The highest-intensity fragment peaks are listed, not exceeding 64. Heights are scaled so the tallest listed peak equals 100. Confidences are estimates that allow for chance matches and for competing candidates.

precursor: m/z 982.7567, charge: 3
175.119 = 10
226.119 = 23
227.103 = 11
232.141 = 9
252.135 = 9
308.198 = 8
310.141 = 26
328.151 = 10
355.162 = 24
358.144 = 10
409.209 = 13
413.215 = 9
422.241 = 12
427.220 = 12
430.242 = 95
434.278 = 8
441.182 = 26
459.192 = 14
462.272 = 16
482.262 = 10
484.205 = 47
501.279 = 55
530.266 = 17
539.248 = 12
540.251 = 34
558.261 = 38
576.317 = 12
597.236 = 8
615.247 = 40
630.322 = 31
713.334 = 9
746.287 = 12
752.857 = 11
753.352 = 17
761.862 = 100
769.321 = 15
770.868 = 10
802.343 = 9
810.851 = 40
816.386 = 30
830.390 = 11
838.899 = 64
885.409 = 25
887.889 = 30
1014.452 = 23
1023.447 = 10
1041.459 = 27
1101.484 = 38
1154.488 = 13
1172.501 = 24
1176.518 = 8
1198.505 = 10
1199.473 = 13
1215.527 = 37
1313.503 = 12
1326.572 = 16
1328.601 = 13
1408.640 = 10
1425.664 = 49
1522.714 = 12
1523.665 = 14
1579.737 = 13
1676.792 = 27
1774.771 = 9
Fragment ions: 175.119: y1; 226.119: int(PQ); 227.103: int(PE); 232.141: y2; 252.135: int(PGP); 308.198: int(PPL); 310.141: int(PET-H2O); 328.151: int(PET); 355.162: int(PQE); 358.144: b3; 413.215: y4-NH3; 422.241: int(PPLN); 427.220: int(PETV); 430.242: y4; 441.182: b4-H2O; 459.192: b4; 462.272: int(PGPPL); 484.205: int(PQEE); 501.279: y5; 530.266: a5; 540.251: b5-H2O; 558.261: b5; 576.317: int(PGPPLN); 615.247: int(PQEEM); 630.322: y6; 713.334: y14-H3PO4²⁺; 761.862: y15-H3PO4²⁺; 802.343: y15-NH3²⁺; 810.851: y15²⁺; 816.386: y8; 838.899: y17-H3PO4²⁺; 885.409: y9-H3PO4; 887.889: y17²⁺; 1014.452: y10-H3PO4; 1023.447: b9-H2O; 1041.459: b9; 1101.484: y11-H3PO4; 1154.488: b10-H2O; 1172.501: b10; 1215.527: y12-H3PO4; 1313.503: y12; 1326.572: b12; 1328.601: y13-H3PO4; 1425.664: y14-H3PO4; 1522.714: y15-H3PO4; 1579.737: y16-H3PO4; 1676.792: y17-H3PO4; 1774.771: y17
Sequence: MPETVPQEEMPGPPLNSES(ph)GEEAPTGR
Confidence: 98%
Molecular formula: C119H189N32O49PS2
Share of listed intensity explained: 87%
Backbone bonds with an ion: 13 of 26
Order taken from the database: M1-E3, P6-E9, P11-G12, P13-L15, N16-S19, G20-E21, P24-T25

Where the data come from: Species in the dataset: Saccharomyces cerevisiae and Homo sapiens. Experimental condition: extract: phosphopeptides (Fe(III)-IMAC enrichment). Spectra from Orbitrap Fusion Lumos.